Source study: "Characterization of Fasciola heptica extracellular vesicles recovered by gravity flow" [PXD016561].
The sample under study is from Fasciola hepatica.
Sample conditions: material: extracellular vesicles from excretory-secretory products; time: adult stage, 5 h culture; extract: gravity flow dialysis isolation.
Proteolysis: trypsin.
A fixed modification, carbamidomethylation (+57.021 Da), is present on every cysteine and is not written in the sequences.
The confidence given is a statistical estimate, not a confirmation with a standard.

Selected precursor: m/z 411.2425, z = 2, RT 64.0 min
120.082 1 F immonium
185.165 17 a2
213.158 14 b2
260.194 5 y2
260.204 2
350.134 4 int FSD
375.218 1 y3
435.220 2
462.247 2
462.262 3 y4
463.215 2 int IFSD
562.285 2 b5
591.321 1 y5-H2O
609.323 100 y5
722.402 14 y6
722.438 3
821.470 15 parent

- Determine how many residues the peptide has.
  Peptide length = 7 residues.

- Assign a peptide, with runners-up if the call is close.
  VIFSDLK - very high

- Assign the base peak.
  m/z 609.323 is assigned as y5, that is, the last 5 residues (FSDLK), charge 1+.

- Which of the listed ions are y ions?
  y2, y3, y4, y5 and y6.

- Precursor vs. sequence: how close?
  Calculated m/z: 411.2420; error: +1.2 ppm.